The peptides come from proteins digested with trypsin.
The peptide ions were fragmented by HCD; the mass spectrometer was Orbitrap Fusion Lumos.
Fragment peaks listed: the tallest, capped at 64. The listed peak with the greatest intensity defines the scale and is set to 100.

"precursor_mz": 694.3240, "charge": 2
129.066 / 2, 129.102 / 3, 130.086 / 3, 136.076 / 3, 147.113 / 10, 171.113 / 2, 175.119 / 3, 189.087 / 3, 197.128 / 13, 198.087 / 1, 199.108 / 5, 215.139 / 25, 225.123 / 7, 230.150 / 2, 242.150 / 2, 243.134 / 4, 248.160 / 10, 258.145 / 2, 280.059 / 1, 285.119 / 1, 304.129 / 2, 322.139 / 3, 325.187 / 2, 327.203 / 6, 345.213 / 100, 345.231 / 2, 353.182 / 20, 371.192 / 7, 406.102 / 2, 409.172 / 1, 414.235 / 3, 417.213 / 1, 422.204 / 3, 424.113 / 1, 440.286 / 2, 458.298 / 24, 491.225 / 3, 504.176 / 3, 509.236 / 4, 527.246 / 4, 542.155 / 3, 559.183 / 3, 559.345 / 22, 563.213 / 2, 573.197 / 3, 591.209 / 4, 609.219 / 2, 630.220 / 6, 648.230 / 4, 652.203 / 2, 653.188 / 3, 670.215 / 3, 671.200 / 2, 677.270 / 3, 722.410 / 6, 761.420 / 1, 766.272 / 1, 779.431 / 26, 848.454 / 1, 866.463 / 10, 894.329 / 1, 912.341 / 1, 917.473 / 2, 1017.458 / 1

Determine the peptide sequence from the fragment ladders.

A precursor at m/z 694.3240 with charge 2+ means a neutral mass of 1386.633 Da.

Series: y; read from: C-terminus; start: water plus a proton (19.018):
y1 147.113: +128.095 = K
y2 248.160: +101.047 = T
y3 345.213: +97.053 = P
y4 458.298: +113.085 = L/I
y5 559.345: +101.047 = T
y6 722.410: +163.065 = Y
y7 779.431: +57.021 = G
y8 866.463: +87.032 = S
y9 1017.458: +150.995 = C(+47.98)
Subtracting the last y ion from MH+: 370.18 = residues left unassigned

Here is the b series, read from the N-terminus and starting from a proton (1.007):
b2 243.134: +242.127 = maybe E + L/I, or K + N; order not shown
b3 371.192: +128.058 = Q
b ion 609.219: +238.027 = residues left unassigned

Reading, N- to C-terminus: {242.127}QC[Trioxidation]SGYTLPTK (unresolved stretches are given as masses). I and L are not distinguished.

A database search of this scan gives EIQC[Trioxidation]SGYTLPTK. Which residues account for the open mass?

EI weighs 242.127, for the gap of 242.127.
The peptide's calculated mass is 1386.634 Da.

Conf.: fairly high
Peak labels: y1-H2O at 129.10, y1-NH3 at 130.09, immonium Y at 136.08, y1 at 147.11, int PT-CO at 171.11, int PT at 199.11, a2 at 215.14, b2-H2O at 225.12, y2-H2O at 230.15, int IQ at 242.15, b2 at 243.13, y2 at 248.16, int QC[Trioxidation] at 280.06, int GYT-H2O at 304.13, int GYT at 322.14, y3-H2O at 327.20, y3 at 345.21, b3-H2O at 353.18, b3 at 371.19, int SGYT at 409.17, int QC[Trioxidation]SG at 424.11, y4-H2O at 440.29, y4 at 458.30, b4-H2O at 504.18, y9++ at 509.24, y5 at 559.35, b5-H2O at 591.21, b5 at 609.22, b6-H2O at 648.23, y6 at 722.41, y7-H2O at 761.42, y7 at 779.43, y8-H2O at 848.45, y8 at 866.46, b8-H2O at 912.34, y9 at 1017.46